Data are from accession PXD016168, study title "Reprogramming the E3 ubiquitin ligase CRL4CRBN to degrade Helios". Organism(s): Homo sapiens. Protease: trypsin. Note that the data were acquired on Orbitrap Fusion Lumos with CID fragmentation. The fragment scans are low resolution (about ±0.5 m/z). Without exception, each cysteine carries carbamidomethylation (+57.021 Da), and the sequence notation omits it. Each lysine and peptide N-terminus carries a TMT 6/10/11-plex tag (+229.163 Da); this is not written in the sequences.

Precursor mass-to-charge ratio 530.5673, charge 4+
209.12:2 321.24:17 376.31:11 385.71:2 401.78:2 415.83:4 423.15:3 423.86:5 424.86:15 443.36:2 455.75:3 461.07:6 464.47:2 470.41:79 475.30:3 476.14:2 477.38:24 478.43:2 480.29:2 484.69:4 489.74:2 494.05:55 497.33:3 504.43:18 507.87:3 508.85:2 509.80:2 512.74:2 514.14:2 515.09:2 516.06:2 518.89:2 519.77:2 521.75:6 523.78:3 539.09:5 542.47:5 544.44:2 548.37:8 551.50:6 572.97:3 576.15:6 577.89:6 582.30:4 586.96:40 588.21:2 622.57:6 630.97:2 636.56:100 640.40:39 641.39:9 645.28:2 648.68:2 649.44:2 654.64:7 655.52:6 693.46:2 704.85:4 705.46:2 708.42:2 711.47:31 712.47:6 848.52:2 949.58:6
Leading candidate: KGGELASAVHAYTK, probability 99%
PTMs: only the fixed ones | Elemental formula: C87[13C]12H162N21[15N]3O26 | Calculated monoisotopic mass: 2118.2406 Da | Precursor mass error: -0.2 ppm | Intensity explained: 69% | Cleavages seen: 8 of 13 | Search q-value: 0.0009 | Species: Homo sapiens | Order not fixed by the main ion series: K1-A6
Marked peaks: 376.31 (y1) | 424.86 (y5 2+ or y10-H2O 3+) | 470.41 (b10 3+) | 477.38 (y2) | 478.43 (y2 iso1) | 494.05 (b11 3+) | 507.87 (b6 2+) | 551.50 (b7 2+) | 586.96 (b8 2+) | 636.56 (b9 2+) | 640.40 (y3) | 641.39 (y3 iso1) | 693.46 (y4-H2O) | 711.47 (y4) | 712.47 (y4 iso1)